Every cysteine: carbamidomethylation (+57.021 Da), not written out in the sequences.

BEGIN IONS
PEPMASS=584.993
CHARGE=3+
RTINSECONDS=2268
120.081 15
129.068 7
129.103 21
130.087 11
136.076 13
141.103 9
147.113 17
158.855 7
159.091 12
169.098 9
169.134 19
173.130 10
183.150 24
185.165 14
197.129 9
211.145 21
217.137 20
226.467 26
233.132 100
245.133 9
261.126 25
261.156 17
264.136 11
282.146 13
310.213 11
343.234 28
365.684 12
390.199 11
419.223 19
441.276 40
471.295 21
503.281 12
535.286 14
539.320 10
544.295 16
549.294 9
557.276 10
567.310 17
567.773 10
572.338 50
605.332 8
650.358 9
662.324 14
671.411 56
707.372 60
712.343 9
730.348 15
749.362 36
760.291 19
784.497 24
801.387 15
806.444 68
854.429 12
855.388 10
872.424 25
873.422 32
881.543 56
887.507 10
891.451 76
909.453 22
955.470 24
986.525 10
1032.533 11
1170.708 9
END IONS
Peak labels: 881.543 y9 | 671.411 y7 | 572.338 y6 | 441.276 y9++ | 343.234 y3 | 872.424 b10 | 784.497 y8 | 129.103 y1-H2O | 471.295 y5 | 217.137 a2 | 147.113 y1 | 730.348 b8 | 801.387 b9 | 854.429 b10-H2O | 130.087 y1-NH3 | 310.213 internal PLV | 855.388 b10-NH3 | 539.320 internal PLVTGA | 712.343 b8-H2O | 245.133 b2
Top hit: MLGTQAAGAAPLVTGAPVK - very strong, 99%
Modified residues: none
Molecular formula: C77H133N21O23S
Theoretical neutral mass: 1751.9604 Da
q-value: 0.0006
Measured neutral mass: 1751.957 Da
Order not fixed by the main ion series: M1-L2, G3-G8, G15-A16, P17-V18

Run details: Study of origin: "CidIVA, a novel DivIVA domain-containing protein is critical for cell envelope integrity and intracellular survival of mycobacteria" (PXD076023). The sample: organism: Mycobacterium smegmatis; material: cell lysate immunoprecipitate; treatment: anti-FLAG pull-down; time: 12 h growth. For digestion, trypsin was used. The measurements used orbitrap as the mass spectrometer and HCD for fragmentation.